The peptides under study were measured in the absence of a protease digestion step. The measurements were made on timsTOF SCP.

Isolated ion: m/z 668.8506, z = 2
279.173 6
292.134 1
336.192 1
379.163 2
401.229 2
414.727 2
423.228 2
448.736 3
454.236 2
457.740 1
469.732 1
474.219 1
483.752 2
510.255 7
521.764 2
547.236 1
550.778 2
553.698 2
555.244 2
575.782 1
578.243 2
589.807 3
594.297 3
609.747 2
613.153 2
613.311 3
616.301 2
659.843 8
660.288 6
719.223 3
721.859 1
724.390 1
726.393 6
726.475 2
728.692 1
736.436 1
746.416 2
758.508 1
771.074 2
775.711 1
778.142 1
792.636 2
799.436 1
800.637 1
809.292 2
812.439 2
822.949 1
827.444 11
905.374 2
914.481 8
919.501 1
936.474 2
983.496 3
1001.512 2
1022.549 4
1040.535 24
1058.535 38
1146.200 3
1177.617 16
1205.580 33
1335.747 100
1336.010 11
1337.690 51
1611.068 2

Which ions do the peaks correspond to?
279.173  y2 +FL
336.192  y3 +G
423.228  y4 +S
510.255  y5 +S
724.390  y7 +LT
936.474  y9 +PD
401.229  b3 +RPF
613.311  b5 +PD
726.393  b6 +L
827.444  b7 +T
914.481  b8 +S
457.740  b8(2+)
1001.512  b9 +S
1058.535  b10 +G
1205.580  b11 +F
448.736  b8-H2O(2+)
983.496  b9-H2O
1040.535  b10-H2O
594.297  b11-H2O(2+)
1177.617  a11
659.843  precursor-H2O(2+)
292.134  int. SGF
379.163  int. SSGF

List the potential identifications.
RPFPDLTSSGFL [near certain]